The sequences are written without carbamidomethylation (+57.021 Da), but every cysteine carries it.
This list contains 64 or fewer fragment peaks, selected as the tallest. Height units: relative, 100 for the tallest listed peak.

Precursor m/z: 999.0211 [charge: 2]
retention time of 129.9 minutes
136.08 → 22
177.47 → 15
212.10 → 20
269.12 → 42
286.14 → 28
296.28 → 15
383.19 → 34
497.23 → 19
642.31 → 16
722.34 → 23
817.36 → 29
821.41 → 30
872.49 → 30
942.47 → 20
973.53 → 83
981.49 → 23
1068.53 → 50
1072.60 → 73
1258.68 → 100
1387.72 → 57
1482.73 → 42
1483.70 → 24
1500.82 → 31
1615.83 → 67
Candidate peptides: {"NPGIDLEWVTLEENVLR": "99%"}
Modifications: none
Monoisotopic mass: 1996.0266 Da
Error: +0.5 ppm
Share of listed intensity explained: 68%
Backbone bonds with an ion: 9 of 16
Measured neutral mass: 1996.028 Da
Order taken from the database: N1-P2, L11-R17
Interpreted peaks:
- 212.10: b2
- 269.12: b3
- 286.14: int. GID
- 383.19: int. PGID
- 497.23: b5
- 722.34: b7-NH3
- 872.49: y7
- 973.53: y8
- 1072.60: y9
- 1258.68: y10
- 1387.72: y11
- 1500.82: y12
- 1615.83: y13

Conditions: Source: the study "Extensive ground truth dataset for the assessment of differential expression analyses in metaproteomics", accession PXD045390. The peptides result from digestion with trypsin. Mass spectrometer Orbitrap Exploris 480, fragmentation HCD.